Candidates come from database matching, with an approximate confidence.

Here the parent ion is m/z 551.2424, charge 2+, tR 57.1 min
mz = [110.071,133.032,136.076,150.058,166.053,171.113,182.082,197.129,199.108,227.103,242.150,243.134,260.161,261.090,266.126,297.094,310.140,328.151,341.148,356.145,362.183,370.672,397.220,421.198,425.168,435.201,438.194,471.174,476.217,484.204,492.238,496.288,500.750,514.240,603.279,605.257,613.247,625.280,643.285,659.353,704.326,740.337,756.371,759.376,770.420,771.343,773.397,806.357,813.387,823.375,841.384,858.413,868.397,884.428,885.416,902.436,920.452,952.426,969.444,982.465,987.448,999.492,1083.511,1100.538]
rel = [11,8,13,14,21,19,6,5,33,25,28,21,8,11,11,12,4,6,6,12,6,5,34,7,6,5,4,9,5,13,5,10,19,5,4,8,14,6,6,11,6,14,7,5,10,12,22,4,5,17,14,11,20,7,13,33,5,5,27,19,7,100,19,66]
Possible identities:
- EPIPEEQEM (high)
Modifications: none; Calculated mass: 1100.4696 Da; Mass error: +0.6 ppm; Explained intensity: 12%; Bonds covered: 3 of 8; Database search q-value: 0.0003; From protein: GRB10-interacting GYF protein 2 (GIGYF2, Q6Y7W6); Location: 315-323; Neutral mass: 1100.470 Da
Explained peaks: 150.058 is y1 | 227.103 is b2 | 823.375 is b7 | 952.426 is b8 | 261.090 is y2-H2O | 806.357 is b7-NH3 | 199.108 is a2

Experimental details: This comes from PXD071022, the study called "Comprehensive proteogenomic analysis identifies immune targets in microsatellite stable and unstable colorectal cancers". Species of origin: Homo sapiens. Recorded for this sample: material: primary tumor tissue (rectum); clinical group: rectum adenocarcinoma; extract: HLA class I peptides (W6/32 immunoprecipitation). Take into account that no protease digestion was applied to these peptides. The instrument in this experiment was Orbitrap Ascend.